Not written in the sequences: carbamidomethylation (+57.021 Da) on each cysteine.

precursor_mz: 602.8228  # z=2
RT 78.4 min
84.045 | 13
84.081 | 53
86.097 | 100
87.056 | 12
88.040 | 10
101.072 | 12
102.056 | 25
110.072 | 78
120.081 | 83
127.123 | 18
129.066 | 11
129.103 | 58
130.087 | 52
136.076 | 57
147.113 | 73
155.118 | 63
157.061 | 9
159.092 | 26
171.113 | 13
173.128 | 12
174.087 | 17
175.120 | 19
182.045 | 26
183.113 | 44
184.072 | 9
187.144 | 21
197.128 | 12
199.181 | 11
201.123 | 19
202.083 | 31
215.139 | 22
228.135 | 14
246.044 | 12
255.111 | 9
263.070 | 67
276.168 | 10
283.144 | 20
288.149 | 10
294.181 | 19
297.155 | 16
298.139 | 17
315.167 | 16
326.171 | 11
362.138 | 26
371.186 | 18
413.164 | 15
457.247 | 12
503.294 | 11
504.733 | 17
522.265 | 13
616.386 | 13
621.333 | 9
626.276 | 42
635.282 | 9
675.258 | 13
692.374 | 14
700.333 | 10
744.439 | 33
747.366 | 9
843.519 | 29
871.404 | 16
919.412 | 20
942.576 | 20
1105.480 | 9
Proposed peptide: DM(+15.99)VVQLVQTR
Match probability: 99%
Competing matches: none found
Modifications: oxidation on M2
Elemental formula: C50H89N15O17S
Calculated mass: 1203.6282 Da
Precursor mass error: +2.4 ppm
Share of listed intensity explained: 24%
Bond coverage: 7 of 9
Protein match: ABC transporter ced-7 (ced-7, P34358)
Protein positions: 1611-1620
Organism: Caenorhabditis elegans
Residues whose order the peaks leave open: D1-M2, V7-Q8
What each peak is: 84.045 [Q-NH3 immonium], 86.097 [L/I immonium], 88.040 [a1], 101.072 [Q immonium], 175.120 [y1], 263.070 [b2], 276.168 [y2], 298.139 [b3-CH4SO], 362.138 [b3], 503.294 [y4], 616.386 [y5], 744.439 [y6], 843.519 [y7], 942.576 [y8]

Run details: Organisms in this study: Caenorhabditis elegans and Homo sapiens. Proteolysis was carried out with trypsin. Tandem mass spectra were obtained on Q Exactive HF by means of HCD fragmentation.